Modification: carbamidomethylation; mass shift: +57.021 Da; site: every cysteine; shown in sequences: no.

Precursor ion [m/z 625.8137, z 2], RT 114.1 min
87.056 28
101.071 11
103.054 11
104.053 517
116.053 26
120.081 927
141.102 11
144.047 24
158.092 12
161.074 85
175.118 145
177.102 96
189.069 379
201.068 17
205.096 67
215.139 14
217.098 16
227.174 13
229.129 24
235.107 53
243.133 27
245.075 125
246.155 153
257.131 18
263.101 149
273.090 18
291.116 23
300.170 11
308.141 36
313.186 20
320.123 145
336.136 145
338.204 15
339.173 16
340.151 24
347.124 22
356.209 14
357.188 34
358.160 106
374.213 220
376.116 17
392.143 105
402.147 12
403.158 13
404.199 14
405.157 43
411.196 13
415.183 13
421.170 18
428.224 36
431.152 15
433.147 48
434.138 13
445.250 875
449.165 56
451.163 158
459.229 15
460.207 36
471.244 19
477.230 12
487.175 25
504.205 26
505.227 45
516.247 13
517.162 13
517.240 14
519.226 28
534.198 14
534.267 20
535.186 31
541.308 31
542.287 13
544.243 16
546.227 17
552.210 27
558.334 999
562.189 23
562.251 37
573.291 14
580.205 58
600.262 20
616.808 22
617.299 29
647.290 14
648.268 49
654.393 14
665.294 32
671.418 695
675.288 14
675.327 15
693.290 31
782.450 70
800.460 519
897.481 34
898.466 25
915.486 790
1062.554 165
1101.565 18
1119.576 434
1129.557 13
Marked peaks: {"y1 +R": 175.118, "y2 +A": 246.155, "y3 +Q": 374.213, "y4 +A": 445.250, "y5 +L": 558.334, "y6 +L": 671.418, "y7 +E": 800.460, "y8 +D": 915.486, "y9 +F": 1062.554, "y10 +G": 1119.576, "b2 +MG": 189.069, "b3 +F": 336.136, "b4 +D": 451.163, "b5 +E": 580.205, "b6 +L": 693.290, "y1-NH3": 158.092, "y2-NH3": 229.129, "y3-NH3": 357.188, "y4-NH3": 428.224, "y5-NH3": 541.308, "y6-NH3": 654.393, "y7-H2O": 782.450, "y8-H2O": 897.481, "y8-NH3": 898.466, "y10-H2O": 1101.565, "a2": 161.074, "a3": 308.141, "a5": 552.210, "a6": 665.294, "precursor-H2O^2+": 616.808, "precursor-NH3^2+": 617.299, "int. GF-CO": 177.102, "int. GF": 205.096, "int. EL-CO": 215.139, "int. LL": 227.174, "int. FD-CO": 235.107, "int. EL": 243.133, "int. DE": 245.075, "int. FD": 263.101, "int. LAQ": 313.186, "int. GFD": 320.123, "int. DEL-H2O": 340.151, "int. DEL": 358.160, "int. FDE": 392.143, "int. GFDE": 449.165, "int. DELL": 471.244, "int. FDEL": 505.227, "immonium Q": 101.071, "immonium M": 104.053, "immonium F": 120.081}
Top hit: MGFDELLAQAR
ID confidence: secure, 99%
Could also be: none
Theoretical neutral mass: 1249.6125 Da | Precursor mass error: +0.3 ppm | Matched intensity: 90% | Bonds covered: 10 of 10 | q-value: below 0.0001 | Order not fixed by the main ion series: none

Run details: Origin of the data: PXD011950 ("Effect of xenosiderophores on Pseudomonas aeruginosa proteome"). Source organism: Pseudomonas aeruginosa PAO1. Sample details: strain: PAO1; material: cell lysate; medium: iron-starvation medium. Protein cleavage by trypsin. Spectra from Q Exactive.